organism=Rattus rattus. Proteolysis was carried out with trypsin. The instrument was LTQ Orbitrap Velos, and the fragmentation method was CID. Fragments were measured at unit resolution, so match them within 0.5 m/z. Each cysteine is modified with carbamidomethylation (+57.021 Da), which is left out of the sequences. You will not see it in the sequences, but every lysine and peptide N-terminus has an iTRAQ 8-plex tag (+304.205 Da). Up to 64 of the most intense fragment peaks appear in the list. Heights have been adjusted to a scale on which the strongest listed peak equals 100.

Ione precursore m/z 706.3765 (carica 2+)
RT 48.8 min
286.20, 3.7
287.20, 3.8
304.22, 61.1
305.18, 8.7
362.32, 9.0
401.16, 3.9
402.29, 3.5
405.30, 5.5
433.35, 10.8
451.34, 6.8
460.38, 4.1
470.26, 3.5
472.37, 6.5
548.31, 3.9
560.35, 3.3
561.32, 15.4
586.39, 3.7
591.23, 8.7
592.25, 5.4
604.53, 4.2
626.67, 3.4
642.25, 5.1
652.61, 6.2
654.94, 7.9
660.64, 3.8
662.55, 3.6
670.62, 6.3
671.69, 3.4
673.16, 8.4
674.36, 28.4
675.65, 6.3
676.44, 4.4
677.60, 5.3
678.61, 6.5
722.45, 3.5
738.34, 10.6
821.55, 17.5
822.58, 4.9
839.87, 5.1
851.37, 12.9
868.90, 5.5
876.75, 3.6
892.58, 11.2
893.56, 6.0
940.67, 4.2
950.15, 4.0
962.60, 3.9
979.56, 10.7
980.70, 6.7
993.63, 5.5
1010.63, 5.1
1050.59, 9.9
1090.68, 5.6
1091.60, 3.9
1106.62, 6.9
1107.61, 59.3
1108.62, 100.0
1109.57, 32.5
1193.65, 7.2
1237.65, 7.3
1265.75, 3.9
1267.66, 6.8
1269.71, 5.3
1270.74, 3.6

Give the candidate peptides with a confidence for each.
* GAQLFATDER, probability 99%

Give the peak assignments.
286.20 y2-H2O, 304.22 y2, 362.32 b1, 401.16 y3-H2O, 405.30 a2, 433.35 b2, 561.32 b3, 591.23 y5, 674.36 b4, 738.34 y6, 821.55 b5, 822.58 b5 iso1, 851.37 y7, 892.58 b6, 893.56 b6 iso1, 979.56 y8, 980.70 y8 iso1, 993.63 b7, 1050.59 y9, 1090.68 b8-H2O, 1108.62 b8, 1109.57 b8 iso1, 1237.65 b9

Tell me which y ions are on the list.
y2, y5, y6, y7, y8 and y9.